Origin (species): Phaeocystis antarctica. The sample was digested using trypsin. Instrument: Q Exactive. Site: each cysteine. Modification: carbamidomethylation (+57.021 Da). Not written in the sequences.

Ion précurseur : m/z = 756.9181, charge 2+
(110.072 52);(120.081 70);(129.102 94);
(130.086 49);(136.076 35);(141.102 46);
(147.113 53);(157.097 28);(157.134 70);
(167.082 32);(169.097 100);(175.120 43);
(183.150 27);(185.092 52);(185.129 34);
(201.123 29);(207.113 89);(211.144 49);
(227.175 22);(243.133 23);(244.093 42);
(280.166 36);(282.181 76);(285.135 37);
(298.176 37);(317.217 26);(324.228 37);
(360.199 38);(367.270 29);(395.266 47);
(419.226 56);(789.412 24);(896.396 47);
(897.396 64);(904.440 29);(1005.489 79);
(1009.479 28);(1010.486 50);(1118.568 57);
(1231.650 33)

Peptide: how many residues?
Its length is 15 residues.

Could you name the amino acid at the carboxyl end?
Lysine (K)

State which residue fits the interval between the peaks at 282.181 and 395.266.
gap=113.085; residue=leucine or isoleucine (L/I); residue mass=113.084

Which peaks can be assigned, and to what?
mz,ion
147.113,y1
419.226,y4
789.412,y8
904.440,y9
1005.489,y10
1118.568,y11
1231.650,y12
169.097,b2
282.181,b3
395.266,b4
129.102,y1-H2O
130.086,y1-NH3
141.102,a2
367.270,a4
324.228,PLL internal

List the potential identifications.
APLLLTDEGAIGQSK (almost certain, 99%)

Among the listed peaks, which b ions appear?
b2, b3 and b4.

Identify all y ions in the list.
y1, y4, y8, y9, y10, y11 and y12.

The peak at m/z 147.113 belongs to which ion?
m/z 147.113 is labelled y1, which refers to the last residue (K), charge 1+.

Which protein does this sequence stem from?
GST N-terminal domain-containing protein (PANT1444_LOCUS9384, A0A7S0HJT3), residues 79 to 93.